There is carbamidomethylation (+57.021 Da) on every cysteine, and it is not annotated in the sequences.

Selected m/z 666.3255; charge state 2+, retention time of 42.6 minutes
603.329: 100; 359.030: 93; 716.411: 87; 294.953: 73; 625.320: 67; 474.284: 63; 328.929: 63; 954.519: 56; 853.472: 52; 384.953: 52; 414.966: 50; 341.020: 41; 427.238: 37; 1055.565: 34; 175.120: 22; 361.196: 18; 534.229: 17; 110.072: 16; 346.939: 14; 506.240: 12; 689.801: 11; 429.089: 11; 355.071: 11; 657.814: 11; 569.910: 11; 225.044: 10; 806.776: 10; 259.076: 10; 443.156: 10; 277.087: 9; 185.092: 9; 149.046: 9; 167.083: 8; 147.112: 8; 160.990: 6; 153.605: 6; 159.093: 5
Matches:
1. EM[Oxidation]TTHLELWR	0.99
Modified residues: oxidation on M2; Chemical formula: C58H90N16O18S; Theoretical neutral mass: 1330.6340 Da; Error: +1.9 ppm; Explained intensity: 46%; Taxon: Homo sapiens
What each peak is: 110.072 [immonium H] | 159.093 [immonium W] | 175.120 [y1] | 259.076 [b2-H2O] | 277.087 [b2] | 361.196 [y2] | 427.238 [y6(2+)] | 474.284 [y3] | 603.329 [y4] | 657.814 [precursor-NH3(2+)] | 716.411 [y5] | 853.472 [y6] | 954.519 [y7] | 1055.565 [y8]

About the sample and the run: Organism: Homo sapiens. Protease for the digest: trypsin. The technique used to fragment the peptides was HCD.